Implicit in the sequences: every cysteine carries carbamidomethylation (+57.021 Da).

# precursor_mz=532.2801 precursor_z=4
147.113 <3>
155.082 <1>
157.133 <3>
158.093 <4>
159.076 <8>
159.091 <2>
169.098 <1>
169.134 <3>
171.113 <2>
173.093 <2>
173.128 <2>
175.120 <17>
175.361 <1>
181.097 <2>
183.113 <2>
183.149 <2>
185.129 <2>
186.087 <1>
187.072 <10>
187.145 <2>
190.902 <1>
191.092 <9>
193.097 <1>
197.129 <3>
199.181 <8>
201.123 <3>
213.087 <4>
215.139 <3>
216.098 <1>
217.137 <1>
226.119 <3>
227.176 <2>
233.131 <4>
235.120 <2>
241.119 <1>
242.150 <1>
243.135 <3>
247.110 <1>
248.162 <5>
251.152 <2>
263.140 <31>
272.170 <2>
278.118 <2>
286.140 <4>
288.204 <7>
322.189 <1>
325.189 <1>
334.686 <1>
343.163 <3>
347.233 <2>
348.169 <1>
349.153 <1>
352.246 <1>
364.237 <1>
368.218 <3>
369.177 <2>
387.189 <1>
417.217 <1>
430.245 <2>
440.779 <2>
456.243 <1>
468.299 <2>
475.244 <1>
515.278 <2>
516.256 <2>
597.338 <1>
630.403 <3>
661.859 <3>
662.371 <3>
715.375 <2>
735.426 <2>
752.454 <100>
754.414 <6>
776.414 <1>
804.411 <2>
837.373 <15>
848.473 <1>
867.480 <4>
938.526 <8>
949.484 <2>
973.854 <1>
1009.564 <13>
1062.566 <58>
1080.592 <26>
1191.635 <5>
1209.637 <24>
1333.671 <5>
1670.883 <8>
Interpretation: DAVGLYGGAIEAAADPQVRPR, probability 99%
PTMs: none; Formula: C92H148N28O30; Error: -0.2 ppm; Intensity explained: 66%; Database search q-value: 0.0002; Observed mass: 2125.091 Da; Residues whose order the peaks leave open: D1-A2, G7-A9, P16-R19
Assigned peaks:
752.454: y6
1062.566: y10-18
1080.592: y10
1209.637: y11
175.120: y1
1009.564: y9
187.072: b2
159.076: a2
938.526: y8
1670.883: y16
754.414: y15^2+
1191.635: y11-18
867.480: y7
213.087: internal DP
286.140: b3
158.093: y1-17
243.135: internal IE
157.133: internal AI-28
343.163: b4
368.218: y6-17^2+
661.859: y12^2+
215.139: internal IE-28
226.119: internal PQ
272.170: y2
735.426: y6-17
171.113: internal AV
185.129: internal AI
325.189: internal PQV
349.153: internal YGGA
456.243: b5
186.087: internal GGA
242.150: internal GAI

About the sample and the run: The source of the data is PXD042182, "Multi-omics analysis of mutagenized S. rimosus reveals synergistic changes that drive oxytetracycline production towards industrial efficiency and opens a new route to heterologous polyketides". This one is from Streptomyces rimosus subsp. rimosus. Recorded for this sample: material: cells. The enzyme used for digestion was trypsin. Data were collected on Q Exactive HF. Fragment m/z values are singly charged equivalents where a charge could be assigned, and as recorded otherwise.